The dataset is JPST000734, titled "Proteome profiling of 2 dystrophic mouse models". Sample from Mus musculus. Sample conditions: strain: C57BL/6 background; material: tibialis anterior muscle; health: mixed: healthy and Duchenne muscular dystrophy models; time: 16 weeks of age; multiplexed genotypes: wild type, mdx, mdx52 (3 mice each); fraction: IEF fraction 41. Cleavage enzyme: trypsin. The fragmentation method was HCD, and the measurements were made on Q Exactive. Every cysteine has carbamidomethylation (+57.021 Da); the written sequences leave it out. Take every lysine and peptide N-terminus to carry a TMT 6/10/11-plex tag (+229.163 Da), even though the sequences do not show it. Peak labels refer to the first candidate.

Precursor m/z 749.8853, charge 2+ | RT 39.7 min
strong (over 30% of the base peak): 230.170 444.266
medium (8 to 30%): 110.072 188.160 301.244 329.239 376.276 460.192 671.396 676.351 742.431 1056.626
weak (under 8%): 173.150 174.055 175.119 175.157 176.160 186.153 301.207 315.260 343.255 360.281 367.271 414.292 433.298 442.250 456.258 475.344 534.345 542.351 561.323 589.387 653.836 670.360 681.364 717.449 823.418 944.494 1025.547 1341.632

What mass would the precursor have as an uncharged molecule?
Result 1497.756 Da; calc: (m/z − 1.00728) × 2.

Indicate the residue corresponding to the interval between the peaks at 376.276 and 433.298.
They sit 57.022 apart, and that matches glycine (G) (residue mass 57.021).

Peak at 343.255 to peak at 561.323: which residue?
Measured gap 218.068 versus residue mass 218.069: a match to tryptophan (W) with dioxidation.

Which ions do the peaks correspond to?
230.170,whole tag
376.276,y1+
676.351,b3+
343.255,b1+
534.345,y3+
823.418,y5+
315.260,a1+
433.298,y2+
561.323,b2+

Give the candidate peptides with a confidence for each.
LW(diox)DCETGK (90%)

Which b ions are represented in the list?
b1, b2 and b3.

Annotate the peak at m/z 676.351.
m/z 676.351 = b3+; the first 3 residues (LWD), charge 1+.

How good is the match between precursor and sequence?
Against the calculated m/z of 749.8842, the error is +1.4 ppm.